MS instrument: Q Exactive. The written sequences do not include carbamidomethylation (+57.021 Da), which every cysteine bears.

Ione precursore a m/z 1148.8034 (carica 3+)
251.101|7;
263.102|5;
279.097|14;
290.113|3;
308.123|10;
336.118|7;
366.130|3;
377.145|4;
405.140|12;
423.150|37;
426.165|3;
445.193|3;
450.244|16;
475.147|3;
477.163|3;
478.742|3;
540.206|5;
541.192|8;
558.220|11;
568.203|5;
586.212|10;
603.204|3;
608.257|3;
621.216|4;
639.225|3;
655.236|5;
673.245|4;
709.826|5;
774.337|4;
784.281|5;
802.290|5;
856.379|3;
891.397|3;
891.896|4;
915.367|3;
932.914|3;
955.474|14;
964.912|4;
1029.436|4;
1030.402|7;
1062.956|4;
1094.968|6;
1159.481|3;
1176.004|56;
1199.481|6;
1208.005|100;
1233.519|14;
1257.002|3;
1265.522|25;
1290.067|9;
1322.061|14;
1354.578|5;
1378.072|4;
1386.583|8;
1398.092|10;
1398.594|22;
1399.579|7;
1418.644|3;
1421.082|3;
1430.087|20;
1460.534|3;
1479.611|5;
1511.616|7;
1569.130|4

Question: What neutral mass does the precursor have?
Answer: It is 3443.388 Da, since (m/z − 1.00728) × 3 gives that value.

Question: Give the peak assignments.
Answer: 450.244: y3 +QFR, 955.474: y7, 1418.644: y11, 709.826: y11^2, 774.337: y12^2 +E, 891.397: y14^2 +AY, 964.912: y15^2 +M[Oxidation], 1029.436: y16^2 +E, 1094.968: y17^2 +M, 1159.481: y18^2 +E, 1208.005: y19^2 +P, 1265.522: y20^2 +D, 1322.061: y21^2 +L, 1386.583: y22^2 +E, 1430.087: y23^2 +S, 1511.616: y24^2 +Y, 1569.130: y25^2 +D, 308.123: b3 +SGY, 423.150: b4 +D, 586.212: b5 +Y, 673.245: b6 +S, 802.290: b7 +E, 915.367: b8 +L, 1030.402: b9 +D, 932.914: y15-CH4SO^2, 1062.956: y17-CH4SO^2, 1176.004: y19-CH4SO^2, 1199.481: y19-NH3^2, 1233.519: y20-CH4SO^2, 1257.002: y20-NH3^2, 1290.067: y21-CH4SO^2, 1354.578: y22-CH4SO^2, 1378.072: y22-NH3^2, 1398.092: y23-CH4SO^2, 1421.082: y23-H2O^2, 1479.611: y24-CH4SO^2, 290.113: b3-H2O, 405.140: b4-H2O, 568.203: b5-H2O, 655.236: b6-H2O, 784.281: b7-H2O, 558.220: a5, 251.101: internal-YS, 279.097: internal-YD, 336.118: internal-GYD, 366.130: internal-DYS, 445.193: internal-SELD, 891.896: y14^2 isotope, 1398.594: y23-CH4SO^2 isotope

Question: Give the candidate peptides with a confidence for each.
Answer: SGYDYSELDPEMEM[Oxidation]AYEGQYDAYRDQFR (0.95)

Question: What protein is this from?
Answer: A-kinase anchor protein 8-like (AKAP8L, Q9ULX6), residues 142 to 169.